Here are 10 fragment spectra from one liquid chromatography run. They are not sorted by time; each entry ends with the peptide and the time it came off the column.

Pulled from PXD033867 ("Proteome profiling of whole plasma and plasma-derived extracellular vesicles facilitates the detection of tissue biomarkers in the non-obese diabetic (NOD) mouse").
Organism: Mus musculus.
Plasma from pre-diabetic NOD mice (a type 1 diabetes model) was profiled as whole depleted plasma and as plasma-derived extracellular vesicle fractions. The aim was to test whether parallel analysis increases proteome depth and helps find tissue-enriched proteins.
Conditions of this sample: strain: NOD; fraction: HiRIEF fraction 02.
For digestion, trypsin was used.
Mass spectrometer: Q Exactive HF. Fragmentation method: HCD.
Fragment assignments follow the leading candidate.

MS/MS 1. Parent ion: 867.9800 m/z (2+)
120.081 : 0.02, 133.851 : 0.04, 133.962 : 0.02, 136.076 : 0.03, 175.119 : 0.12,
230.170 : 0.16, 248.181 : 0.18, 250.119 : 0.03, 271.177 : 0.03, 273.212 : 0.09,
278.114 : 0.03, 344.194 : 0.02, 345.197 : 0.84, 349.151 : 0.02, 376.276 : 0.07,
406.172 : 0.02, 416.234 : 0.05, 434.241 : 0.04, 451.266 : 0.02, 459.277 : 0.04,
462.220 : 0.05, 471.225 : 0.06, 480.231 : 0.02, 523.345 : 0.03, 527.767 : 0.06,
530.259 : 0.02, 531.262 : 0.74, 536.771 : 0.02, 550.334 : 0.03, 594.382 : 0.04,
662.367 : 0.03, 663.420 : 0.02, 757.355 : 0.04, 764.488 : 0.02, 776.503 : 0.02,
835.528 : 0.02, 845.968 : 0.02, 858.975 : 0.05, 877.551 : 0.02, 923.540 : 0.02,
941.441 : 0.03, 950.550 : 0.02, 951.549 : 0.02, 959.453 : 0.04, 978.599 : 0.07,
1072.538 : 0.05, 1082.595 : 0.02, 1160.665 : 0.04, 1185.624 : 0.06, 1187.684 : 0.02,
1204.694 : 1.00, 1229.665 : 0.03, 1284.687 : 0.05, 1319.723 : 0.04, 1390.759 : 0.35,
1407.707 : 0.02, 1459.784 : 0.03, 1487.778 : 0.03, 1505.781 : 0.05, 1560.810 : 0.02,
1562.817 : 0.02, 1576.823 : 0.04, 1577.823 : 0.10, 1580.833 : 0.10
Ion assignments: imm. Y = 136.076, y(1) = 175.119, whole tag = 230.170, y(2)-NH3 = 271.177, b(1) = 345.197, b(2) = 416.234, y(3)-NH3 = 434.241, y(3) = 451.266, b(3) = 531.262, y(4) = 550.334, y(5) = 663.420, b(5) = 757.355, y(6) = 776.503, p-H2O++ = 858.975, y(7) = 877.551, b(7)-H2O = 941.441, b(7) = 959.453, y(8) = 978.599, b(8) = 1072.538, b(9) = 1185.624, y(10) = 1204.694, b(10) = 1284.687, y(11) = 1319.723, y(12) = 1390.759
Best hit: [TMT6plex]-N[Deamidated]ADPETTLLVYLR
Estimated probability: 0.99
RT: 54.5 min

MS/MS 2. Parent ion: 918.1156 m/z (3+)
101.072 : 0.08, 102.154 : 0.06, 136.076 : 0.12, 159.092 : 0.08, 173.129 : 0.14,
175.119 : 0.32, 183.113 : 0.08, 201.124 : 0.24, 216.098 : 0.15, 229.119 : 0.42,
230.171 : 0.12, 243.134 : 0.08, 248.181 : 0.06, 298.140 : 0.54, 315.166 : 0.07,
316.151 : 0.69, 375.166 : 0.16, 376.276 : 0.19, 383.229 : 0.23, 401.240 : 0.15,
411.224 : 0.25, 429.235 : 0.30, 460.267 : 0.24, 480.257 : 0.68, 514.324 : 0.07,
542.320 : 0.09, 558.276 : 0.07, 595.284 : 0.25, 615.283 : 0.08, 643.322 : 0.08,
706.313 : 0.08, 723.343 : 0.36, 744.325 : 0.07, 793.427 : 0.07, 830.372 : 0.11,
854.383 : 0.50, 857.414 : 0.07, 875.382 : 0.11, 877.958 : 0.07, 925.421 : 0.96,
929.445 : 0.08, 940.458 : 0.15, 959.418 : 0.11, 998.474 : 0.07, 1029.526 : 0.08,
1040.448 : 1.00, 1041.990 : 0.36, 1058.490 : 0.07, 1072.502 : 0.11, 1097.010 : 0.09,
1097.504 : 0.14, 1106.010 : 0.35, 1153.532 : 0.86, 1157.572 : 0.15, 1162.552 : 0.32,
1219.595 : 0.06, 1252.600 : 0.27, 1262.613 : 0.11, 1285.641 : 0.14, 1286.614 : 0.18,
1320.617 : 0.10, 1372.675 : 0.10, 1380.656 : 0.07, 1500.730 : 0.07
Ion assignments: imm. Q = 101.072, y(1) = 175.119, a(2) = 201.124, int. QS = 216.098, b(2) = 229.119, int. LE = 243.134, int. SQV = 315.166, b(3) = 316.151, a(4) = 401.240, b(4)-H2O = 411.224, b(4) = 429.235, y(4) = 480.257, a(5) = 514.324, b(5) = 542.320, y(5) = 595.284, b(11)++ = 643.322, y(6)-NH3 = 706.313, y(6) = 723.343, y(7) = 854.383, y(8) = 925.421, y(16)++ = 940.458, b(9) = 1029.526, y(9) = 1040.448, y(19)-H2O++ = 1097.010, y(19)-NH3++ = 1097.504, y(19)++ = 1106.010, y(10) = 1153.532, b(10) = 1157.572, y(20)++ = 1162.552, y(11) = 1252.600, y(22)++ = 1262.613, b(11) = 1285.641, b(12) = 1372.675, y(12) = 1380.656, b(13) = 1500.730
Best hit: IDSLLESDRQQSQVLDAMQDSFAR
Estimated probability: 0.99
RT: 45.3 min

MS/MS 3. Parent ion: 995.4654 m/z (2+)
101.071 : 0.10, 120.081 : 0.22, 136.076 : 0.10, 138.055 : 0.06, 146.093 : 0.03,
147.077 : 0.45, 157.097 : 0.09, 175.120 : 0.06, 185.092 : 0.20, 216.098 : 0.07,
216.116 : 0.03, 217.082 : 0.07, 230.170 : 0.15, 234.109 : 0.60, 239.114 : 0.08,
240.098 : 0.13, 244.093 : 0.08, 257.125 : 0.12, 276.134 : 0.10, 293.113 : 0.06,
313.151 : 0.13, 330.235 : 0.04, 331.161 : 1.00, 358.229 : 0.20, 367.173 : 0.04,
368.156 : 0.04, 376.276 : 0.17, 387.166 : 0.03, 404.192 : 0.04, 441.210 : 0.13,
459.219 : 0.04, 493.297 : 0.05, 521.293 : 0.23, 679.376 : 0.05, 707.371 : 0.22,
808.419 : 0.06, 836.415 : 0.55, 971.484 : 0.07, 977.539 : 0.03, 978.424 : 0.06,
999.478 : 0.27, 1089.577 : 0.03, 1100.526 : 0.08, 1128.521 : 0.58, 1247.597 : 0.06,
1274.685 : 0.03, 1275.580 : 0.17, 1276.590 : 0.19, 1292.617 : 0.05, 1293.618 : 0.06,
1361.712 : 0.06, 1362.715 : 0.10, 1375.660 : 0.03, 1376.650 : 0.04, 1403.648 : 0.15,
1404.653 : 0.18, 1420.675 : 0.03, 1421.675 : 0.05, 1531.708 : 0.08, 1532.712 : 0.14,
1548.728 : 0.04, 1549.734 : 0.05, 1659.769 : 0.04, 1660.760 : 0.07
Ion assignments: imm. Q = 101.071, imm. F = 120.081, imm. Y = 136.076, y(1) = 147.077, int. PS-CO = 157.097, int. PS = 185.092, y(2)-H2O = 216.098, y(2)-NH3 = 217.082, whole tag = 230.170, y(2) = 234.109, int. QQ = 257.125, int. FQ = 276.134, int. EY = 293.113, y(3)-H2O = 313.151, a(1) = 330.235, y(3) = 331.161, b(1) = 358.229, int. FQQ = 404.192, y(4)-H2O = 441.210, y(4) = 459.219, a(2) = 493.297, b(2) = 521.293, a(3) = 679.376, b(3) = 707.371, a(4) = 808.419, b(4) = 836.415, a(5) = 971.484, b(5) = 999.478, a(6) = 1100.526, b(6) = 1128.521, a(7) = 1247.597, b(7) = 1275.580, b(7) isotope = 1276.590, a(8) = 1375.660, b(8) = 1403.648, b(8) isotope = 1404.653, b(9) = 1531.708, b(9) isotope = 1532.712, b(10) = 1659.769, b(10) isotope = 1660.760
Best hit: [TMT6plex]-QYWEYEFQQQPSQ
Estimated probability: 0.99
RT: 46.2 min

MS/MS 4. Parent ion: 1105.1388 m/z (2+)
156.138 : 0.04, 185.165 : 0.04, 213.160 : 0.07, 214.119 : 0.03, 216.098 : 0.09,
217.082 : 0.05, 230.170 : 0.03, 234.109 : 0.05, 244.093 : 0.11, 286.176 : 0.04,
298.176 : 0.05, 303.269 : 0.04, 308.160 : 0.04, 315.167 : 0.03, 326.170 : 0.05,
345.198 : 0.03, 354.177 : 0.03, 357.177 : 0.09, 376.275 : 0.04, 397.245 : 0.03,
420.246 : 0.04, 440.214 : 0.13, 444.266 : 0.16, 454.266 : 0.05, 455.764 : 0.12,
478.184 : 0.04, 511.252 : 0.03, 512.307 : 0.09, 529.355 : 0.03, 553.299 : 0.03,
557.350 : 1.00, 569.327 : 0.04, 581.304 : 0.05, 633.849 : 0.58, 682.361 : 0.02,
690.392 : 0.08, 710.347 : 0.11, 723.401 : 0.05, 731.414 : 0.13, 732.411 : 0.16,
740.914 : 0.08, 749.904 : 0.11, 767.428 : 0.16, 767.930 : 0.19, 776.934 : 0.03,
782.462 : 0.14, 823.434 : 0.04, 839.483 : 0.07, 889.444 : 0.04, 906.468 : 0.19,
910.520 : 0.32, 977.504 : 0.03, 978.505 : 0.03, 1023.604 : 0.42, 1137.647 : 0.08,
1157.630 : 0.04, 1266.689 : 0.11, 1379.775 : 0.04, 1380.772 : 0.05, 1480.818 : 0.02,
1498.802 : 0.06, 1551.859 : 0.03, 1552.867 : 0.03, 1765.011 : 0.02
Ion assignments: int. VI-CO = 185.165, int. VI = 213.160, int. VN = 214.119, y(2)-H2O = 216.098, y(2)-NH3 = 217.082, whole tag = 230.170, y(2) = 234.109, int. NE = 244.093, int. LTA = 286.176, y(3)-H2O = 315.167, b(1) = 345.198, int. PQGA = 354.177, int. INE = 357.177, b(2) = 444.266, a(3) = 529.355, b(3) = 557.350, int. PQGAIN = 581.304, b(5) = 782.462, b(6) = 839.483, b(7) = 910.520, b(8) = 1023.604, b(9) = 1137.647, b(10) = 1266.689, b(11) = 1379.775, b(11) isotope = 1380.772, b(12) = 1480.818, b(13) = 1551.859, b(13) isotope = 1552.867
Best hit: [TMT6plex]-DVIPQGAINELTALVLVNT
Estimated probability: 0.99
RT: 65.0 min

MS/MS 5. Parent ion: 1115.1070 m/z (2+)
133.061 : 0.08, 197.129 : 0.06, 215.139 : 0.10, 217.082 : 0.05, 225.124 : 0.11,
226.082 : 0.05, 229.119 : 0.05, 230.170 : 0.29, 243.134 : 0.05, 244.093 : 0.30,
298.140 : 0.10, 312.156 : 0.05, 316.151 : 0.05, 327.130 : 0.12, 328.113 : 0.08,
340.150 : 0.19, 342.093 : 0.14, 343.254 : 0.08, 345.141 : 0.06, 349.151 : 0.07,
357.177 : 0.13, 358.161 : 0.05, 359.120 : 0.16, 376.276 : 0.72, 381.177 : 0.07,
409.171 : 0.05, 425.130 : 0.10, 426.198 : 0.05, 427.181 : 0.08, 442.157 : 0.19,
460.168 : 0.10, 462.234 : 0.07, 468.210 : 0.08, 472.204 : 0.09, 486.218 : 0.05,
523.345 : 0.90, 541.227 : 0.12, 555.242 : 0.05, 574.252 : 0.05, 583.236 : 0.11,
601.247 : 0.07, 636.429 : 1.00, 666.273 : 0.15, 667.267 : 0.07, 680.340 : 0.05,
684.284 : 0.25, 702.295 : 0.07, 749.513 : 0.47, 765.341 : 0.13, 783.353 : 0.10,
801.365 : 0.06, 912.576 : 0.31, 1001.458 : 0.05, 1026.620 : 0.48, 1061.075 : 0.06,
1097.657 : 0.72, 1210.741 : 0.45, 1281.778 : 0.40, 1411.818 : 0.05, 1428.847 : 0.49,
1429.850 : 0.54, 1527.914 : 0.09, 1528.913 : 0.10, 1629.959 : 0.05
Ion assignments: a(2) = 215.139, int. DT = 217.082, b(2)-H2O = 225.124, int. LD = 229.119, whole tag = 230.170, b(2) = 243.134, int. DQ = 244.093, int. DTV-H2O = 298.140, int. DTV = 316.151, int. QDT-H2O = 327.130, b(3)-H2O = 340.150, int. QDT = 345.141, int. ANY = 349.151, int. LDQ = 357.177, b(3) = 358.161, int. DQD = 359.120, y(1) = 376.276, int. DQDT = 460.168, int. LANY = 462.234, b(4)-H2O = 468.210, int. LDQD = 472.204, b(4) = 486.218, y(2) = 523.345, b(5)-H2O = 583.236, b(5) = 601.247, y(3) = 636.429, b(6)-H2O = 684.284, b(6) = 702.295, y(4) = 749.513, b(7)-H2O = 783.353, b(7) = 801.365, y(5) = 912.576, b(9)-H2O = 1001.458, y(6) = 1026.620, y(7) = 1097.657, y(8) = 1210.741, y(9) = 1281.778, y(10)-NH3 = 1411.818, y(10) = 1428.847, y(10) isotope = 1429.850, y(11) = 1527.914, y(11) isotope = 1528.913
Best hit: ELDQDTVFALANYILFK[TMT6plex]
Estimated probability: 0.99
RT: 63.7 min

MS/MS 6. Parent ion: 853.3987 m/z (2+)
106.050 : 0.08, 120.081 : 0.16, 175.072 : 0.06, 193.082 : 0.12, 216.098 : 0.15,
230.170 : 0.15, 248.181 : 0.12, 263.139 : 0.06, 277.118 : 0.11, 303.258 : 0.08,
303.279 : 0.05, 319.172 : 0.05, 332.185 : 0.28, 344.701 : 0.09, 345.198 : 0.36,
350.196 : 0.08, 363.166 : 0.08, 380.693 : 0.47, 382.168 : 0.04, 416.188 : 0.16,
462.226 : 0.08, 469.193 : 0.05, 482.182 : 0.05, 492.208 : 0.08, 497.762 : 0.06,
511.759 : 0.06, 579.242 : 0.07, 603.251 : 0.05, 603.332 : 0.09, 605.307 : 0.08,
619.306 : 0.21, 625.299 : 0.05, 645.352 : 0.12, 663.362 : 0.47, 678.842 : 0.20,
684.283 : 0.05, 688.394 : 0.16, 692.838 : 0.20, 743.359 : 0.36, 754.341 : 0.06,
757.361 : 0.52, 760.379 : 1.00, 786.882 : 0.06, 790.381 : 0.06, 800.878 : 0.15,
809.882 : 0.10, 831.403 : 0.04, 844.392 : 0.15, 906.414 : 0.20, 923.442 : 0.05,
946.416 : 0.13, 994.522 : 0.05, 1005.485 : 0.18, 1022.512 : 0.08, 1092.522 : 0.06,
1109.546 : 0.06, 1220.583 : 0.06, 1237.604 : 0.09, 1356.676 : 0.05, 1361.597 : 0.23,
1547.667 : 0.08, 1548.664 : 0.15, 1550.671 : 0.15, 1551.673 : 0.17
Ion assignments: y(1) = 106.050, imm. F = 120.081, y(2)-H2O = 175.072, y(2) = 193.082, int. SQ = 216.098, whole tag = 230.170, int. YV = 263.139, int. FE = 277.118, b(1) = 345.198, int. SQF = 363.166, int. SGRD = 416.188, b(6)++ = 462.226, y(4) = 469.193, int. SQFE = 492.208, b(7)++ = 511.759, y(5)-H2O = 579.242, b(9)++ = 619.306, b(4) = 645.352, y(6) = 684.283, b(10)++ = 692.838, b(5)-NH3 = 743.359, b(11)++ = 757.361, b(5) = 760.379, b(12)++ = 800.878, p-H2O++ = 844.392, b(6)-NH3 = 906.414, b(6) = 923.442, y(8) = 946.416, a(7) = 994.522, b(7)-NH3 = 1005.485, b(7) = 1022.512, b(8)-NH3 = 1092.522, b(8) = 1109.546, b(9)-NH3 = 1220.583, b(9) = 1237.604, y(12) = 1361.597
Best hit: [TMT6plex]-DSGRDYVSQFESS
Estimated probability: 0.99
RT: 35.0 min

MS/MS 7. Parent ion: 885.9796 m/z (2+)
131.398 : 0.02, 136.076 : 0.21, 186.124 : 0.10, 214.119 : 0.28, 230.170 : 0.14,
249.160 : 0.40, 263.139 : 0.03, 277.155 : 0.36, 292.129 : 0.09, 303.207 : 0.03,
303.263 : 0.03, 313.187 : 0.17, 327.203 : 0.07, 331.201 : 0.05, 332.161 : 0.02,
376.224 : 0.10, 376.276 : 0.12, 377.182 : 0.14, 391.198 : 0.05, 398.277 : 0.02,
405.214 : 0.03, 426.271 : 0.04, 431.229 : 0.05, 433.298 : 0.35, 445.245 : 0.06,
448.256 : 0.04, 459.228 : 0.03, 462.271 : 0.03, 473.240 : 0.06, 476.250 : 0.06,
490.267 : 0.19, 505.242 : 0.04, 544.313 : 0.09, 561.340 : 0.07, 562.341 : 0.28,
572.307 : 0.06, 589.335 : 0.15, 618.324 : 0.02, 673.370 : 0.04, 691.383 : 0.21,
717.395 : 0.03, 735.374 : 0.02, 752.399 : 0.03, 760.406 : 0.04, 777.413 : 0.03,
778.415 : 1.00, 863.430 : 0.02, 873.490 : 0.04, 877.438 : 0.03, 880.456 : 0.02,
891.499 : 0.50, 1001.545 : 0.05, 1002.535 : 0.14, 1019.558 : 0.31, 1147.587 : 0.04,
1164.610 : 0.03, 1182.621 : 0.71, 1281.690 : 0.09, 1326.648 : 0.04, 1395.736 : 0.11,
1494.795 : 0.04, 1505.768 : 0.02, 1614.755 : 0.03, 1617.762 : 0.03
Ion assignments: imm. Y = 136.076, int. VN-CO = 186.124, int. VN = 214.119, whole tag = 230.170, a(2) = 249.160, int. VY = 263.139, b(2) = 277.155, int. YQ = 292.129, int. VNV = 313.187, int. IVN = 327.203, b(3) = 376.224, y(1) = 376.276, int. NVY = 377.182, int. VYQ = 391.198, int. YQI = 405.214, int. IVNV = 426.271, y(2) = 433.298, a(4) = 462.271, b(4)-NH3 = 473.240, int. VNVY = 476.250, b(4) = 490.267, int. NVYQ = 505.242, a(5) = 561.340, y(3) = 562.341, b(5)-NH3 = 572.307, b(5) = 589.335, y(4)-H2O = 673.370, y(4) = 691.383, b(6)-NH3 = 735.374, b(6) = 752.399, y(5)-H2O = 760.406, y(5) = 778.415, b(7)-NH3 = 863.430, y(6)-H2O = 873.490, b(7) = 880.456, y(6) = 891.499, y(7)-H2O = 1001.545, y(7)-NH3 = 1002.535, y(7) = 1019.558, y(8)-H2O = 1164.610, y(8) = 1182.621, y(9) = 1281.690, y(10) = 1395.736, y(11) = 1494.795
Best hit: YIVNVYQISEEGK[TMT6plex]
Estimated probability: 0.99
RT: 42.5 min

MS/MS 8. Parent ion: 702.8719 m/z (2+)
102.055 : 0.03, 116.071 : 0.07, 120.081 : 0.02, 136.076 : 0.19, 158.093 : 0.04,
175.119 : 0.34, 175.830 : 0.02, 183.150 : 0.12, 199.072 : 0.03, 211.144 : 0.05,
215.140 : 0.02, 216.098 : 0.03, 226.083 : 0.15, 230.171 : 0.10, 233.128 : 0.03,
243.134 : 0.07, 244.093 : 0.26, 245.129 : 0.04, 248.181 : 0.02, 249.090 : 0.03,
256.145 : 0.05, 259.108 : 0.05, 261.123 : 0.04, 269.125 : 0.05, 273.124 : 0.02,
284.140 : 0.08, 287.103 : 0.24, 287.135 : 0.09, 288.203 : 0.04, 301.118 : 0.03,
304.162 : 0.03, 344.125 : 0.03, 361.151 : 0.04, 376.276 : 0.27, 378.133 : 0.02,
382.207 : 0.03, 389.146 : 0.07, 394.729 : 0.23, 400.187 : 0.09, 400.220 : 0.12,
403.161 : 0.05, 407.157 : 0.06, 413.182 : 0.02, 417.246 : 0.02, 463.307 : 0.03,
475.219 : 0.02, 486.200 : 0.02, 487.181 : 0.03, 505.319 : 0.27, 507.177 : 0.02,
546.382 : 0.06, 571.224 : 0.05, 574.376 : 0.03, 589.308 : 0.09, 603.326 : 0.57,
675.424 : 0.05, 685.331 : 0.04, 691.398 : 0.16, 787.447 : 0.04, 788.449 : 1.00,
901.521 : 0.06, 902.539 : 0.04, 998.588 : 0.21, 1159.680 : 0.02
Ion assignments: a(1) = 102.055, imm. Y = 136.076, int. PL-CO = 183.150, int. PL = 211.144, a(2) = 216.098, b(2)-H2O = 226.083, whole tag = 230.171, int. YP-CO = 233.128, b(2) = 244.093, int. PW-CO = 256.145, int. YP = 261.123, int. PW = 284.140, y(1) = 376.276, b(3)-H2O = 389.146, y(4)++ = 394.729, b(3) = 407.157, int. PWE = 413.182, b(4)-H2O = 486.200, b(4)-NH3 = 487.181, y(2) = 505.319, y(3) = 691.398, y(4) = 788.449, y(6) = 998.588
Best hit: ENYPLPWEK[TMT6plex]
Estimated probability: 0.99
RT: 42.9 min

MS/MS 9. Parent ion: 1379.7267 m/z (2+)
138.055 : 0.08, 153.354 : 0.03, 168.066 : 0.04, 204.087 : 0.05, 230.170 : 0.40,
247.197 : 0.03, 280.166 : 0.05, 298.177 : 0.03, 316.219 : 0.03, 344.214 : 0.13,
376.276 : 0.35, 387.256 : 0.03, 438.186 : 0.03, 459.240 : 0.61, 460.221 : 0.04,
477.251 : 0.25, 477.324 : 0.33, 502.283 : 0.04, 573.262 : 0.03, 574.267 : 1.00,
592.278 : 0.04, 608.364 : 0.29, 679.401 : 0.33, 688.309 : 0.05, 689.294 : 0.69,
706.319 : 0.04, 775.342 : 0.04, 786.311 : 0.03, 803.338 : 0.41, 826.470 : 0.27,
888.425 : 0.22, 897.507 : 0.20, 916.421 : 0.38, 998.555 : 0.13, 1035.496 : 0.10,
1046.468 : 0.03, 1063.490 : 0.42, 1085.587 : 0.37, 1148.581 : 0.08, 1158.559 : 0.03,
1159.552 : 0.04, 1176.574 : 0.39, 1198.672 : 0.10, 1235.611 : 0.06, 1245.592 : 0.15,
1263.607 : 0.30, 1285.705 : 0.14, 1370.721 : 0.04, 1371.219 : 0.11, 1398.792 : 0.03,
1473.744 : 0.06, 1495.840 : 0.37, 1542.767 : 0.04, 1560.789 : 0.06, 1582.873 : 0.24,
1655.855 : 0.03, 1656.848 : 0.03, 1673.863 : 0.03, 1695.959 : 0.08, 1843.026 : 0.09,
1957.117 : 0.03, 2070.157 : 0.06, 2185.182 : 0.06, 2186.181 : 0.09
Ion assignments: whole tag = 230.170, int. LSP-H2O = 280.166, int. LSP = 298.177, a(1) = 316.219, b(1) = 344.214, y(1) = 376.276, b(2) = 459.240, y(2) = 477.324, b(3) = 574.267, y(3) = 608.364, y(4) = 679.401, b(4) = 689.294, a(5) = 775.342, b(5)-NH3 = 786.311, b(5) = 803.338, y(5) = 826.470, a(6) = 888.425, y(6) = 897.507, b(6) = 916.421, y(7) = 998.555, a(7) = 1035.496, b(7)-NH3 = 1046.468, b(7) = 1063.490, y(8) = 1085.587, a(8) = 1148.581, b(8)-H2O = 1158.559, b(8)-NH3 = 1159.552, b(8) = 1176.574, y(9) = 1198.672, a(9) = 1235.611, b(9)-H2O = 1245.592, b(9) = 1263.607, y(10) = 1285.705, p-H2O++ = 1370.721, p-NH3++ = 1371.219, y(11) = 1398.792, b(11) = 1473.744, y(12) = 1495.840, b(12)-H2O = 1542.767, b(12) = 1560.789, y(13) = 1582.873, b(13)-H2O = 1655.855, b(13)-H2O isotope = 1656.848, b(13) = 1673.863, y(14) = 1695.959, y(15) = 1843.026, y(17) = 2070.157, y(18) = 2185.182, y(18) isotope = 2186.181
Best hit: [TMT6plex]-NN[Deamidated]N[Deamidated]DNIFLSPLSISTAFAMTK[TMT6plex]
Estimated probability: 0.99
RT: 61.8 min

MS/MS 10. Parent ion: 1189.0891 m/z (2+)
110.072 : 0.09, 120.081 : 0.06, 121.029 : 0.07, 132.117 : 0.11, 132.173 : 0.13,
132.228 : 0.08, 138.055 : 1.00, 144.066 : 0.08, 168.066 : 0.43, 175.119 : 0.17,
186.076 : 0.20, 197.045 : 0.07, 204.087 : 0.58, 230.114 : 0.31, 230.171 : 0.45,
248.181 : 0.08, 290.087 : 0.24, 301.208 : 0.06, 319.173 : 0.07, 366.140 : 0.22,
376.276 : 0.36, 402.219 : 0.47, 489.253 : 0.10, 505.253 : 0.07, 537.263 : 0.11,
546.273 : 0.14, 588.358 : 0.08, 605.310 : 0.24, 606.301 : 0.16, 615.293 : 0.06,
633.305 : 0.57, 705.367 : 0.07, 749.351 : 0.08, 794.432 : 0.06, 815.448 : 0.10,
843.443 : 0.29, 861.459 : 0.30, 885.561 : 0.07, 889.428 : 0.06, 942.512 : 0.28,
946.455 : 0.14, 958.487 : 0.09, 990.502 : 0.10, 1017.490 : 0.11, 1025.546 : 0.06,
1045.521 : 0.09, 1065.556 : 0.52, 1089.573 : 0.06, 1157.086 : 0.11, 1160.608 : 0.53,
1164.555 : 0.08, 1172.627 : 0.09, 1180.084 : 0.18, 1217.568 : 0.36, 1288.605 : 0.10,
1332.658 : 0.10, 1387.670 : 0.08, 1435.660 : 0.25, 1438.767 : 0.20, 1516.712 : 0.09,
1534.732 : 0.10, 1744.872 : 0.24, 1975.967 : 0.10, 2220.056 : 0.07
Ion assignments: y(1) = 175.119, whole tag = 230.171, y(3) = 319.173, b(2) = 402.219, b(3) = 489.253, y(4) = 505.253, b(4) = 546.273, a(5) = 605.310, y(5) = 606.301, b(5)-H2O = 615.293, b(5) = 633.305, y(6) = 705.367, a(7) = 815.448, b(7) = 843.443, y(8) = 861.459, b(8) = 942.512, y(9) = 990.502, b(9) = 1045.521, y(10) = 1089.573, y(11) = 1160.608, p-H2O++ = 1180.084, b(11) = 1217.568, b(12) = 1288.605, y(13) = 1332.658, b(13) = 1387.670, y(14) = 1435.660, b(14) = 1516.712, y(15) = 1534.732, y(17) = 1744.872, y(20) = 1975.967
Best hit: [TMT6plex]-GDSGSPLVCGDAVEGVVTWGSR
Estimated probability: 0.99
RT: 50.1 min